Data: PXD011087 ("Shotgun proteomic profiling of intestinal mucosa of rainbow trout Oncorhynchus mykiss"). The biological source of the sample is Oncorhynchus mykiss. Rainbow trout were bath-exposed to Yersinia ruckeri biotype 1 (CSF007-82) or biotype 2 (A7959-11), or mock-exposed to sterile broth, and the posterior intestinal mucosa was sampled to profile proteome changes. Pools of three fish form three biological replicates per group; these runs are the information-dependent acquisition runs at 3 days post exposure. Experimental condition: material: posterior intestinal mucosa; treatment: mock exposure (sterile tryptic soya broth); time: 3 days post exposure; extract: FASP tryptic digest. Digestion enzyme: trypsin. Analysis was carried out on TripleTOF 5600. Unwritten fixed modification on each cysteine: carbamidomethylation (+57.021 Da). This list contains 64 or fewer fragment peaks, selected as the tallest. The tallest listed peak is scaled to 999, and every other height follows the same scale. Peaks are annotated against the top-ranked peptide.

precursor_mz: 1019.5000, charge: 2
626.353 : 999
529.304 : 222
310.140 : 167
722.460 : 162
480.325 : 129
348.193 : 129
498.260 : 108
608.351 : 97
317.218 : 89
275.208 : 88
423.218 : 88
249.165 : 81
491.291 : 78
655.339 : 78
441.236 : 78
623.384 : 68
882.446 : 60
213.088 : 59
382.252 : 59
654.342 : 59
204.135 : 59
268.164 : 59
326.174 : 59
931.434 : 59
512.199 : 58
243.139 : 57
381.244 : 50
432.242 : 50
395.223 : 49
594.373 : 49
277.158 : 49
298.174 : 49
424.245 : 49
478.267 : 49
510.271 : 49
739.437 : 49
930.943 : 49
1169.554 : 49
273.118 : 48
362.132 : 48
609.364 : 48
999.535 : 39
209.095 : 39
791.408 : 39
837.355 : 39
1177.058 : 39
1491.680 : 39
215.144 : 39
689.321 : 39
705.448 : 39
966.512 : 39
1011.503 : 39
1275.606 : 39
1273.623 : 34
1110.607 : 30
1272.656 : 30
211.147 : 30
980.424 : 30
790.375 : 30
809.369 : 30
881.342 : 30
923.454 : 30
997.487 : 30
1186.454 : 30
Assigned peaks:
m/z 204.135: y2 +GK
m/z 317.218: y3 +I
m/z 432.242: y4 +D
m/z 529.304: y5 +P
m/z 626.353: y6 +P
m/z 739.437: y7 +L
m/z 348.193: b3 +ALY
m/z 1491.680: b13-H2O
m/z 310.140: internal-PPD
m/z 326.174: internal-PDI
Ranked matches:
1. ALYLSDNDFEMLPPDIGK	90%
Monoisotopic mass: 2036.9765 Da
Explained intensity: 39%
Bonds covered: 7 of 17
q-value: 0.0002
Neutral mass: 2036.985 Da
Order not shown by the fragments: A1-Y3, L4-M11, G17-K18